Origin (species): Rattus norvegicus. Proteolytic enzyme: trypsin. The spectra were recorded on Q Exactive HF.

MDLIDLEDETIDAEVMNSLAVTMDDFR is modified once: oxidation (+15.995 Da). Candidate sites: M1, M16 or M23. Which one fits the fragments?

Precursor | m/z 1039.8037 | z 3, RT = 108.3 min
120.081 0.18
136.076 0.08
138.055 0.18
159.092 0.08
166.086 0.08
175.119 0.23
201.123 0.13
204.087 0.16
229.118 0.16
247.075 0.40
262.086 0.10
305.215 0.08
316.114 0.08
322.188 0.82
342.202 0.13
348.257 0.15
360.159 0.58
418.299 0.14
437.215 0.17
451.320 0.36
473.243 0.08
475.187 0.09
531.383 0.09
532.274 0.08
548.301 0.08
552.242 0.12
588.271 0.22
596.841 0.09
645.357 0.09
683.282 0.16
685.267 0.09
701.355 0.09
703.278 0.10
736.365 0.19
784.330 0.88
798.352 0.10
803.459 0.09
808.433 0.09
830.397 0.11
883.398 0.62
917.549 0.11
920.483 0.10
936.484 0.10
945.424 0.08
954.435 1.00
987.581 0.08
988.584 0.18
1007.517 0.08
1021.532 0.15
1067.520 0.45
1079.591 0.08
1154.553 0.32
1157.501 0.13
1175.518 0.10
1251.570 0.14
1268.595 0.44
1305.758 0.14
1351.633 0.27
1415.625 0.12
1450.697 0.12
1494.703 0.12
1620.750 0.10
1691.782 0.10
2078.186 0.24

When tested against y6 at 784.330, y7 at 883.398 and y8 at 954.435, the placement at M16 holds and the placement at M23 does not. The ion evidence from b2 at 247.075, b3 at 360.159 and b5 at 588.271 matches a modified M16 and not a modification on M1. The modification resides on M16; written in full, MDLIDLEDETIDAEVM[+15.9949]NSLAVTMDDFR.

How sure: confident
Fragment assignments: F immonium = 120.081, y1 = 175.119, SL internal = 201.123, DL internal = 229.118, b2 = 247.075, M[+15.9949]N internal = 262.086, DAE internal = 316.114, y2 = 322.188, DLI internal = 342.202, b3 = 360.159, y3 = 437.215, b4 = 473.243, y4 = 552.242, b5 = 588.271, y5 = 683.282, b6 = 701.355, y6 = 784.330, b7 = 830.397, y7 = 883.398, b8 = 945.424, y8 = 954.435, y9 = 1067.520, y10 = 1154.553, b10-H2O = 1157.501, b10 = 1175.518, y11-NH3 = 1251.570, y11 = 1268.595, y12-CH4SO = 1351.633, y12 = 1415.625, y13-CH4SO = 1450.697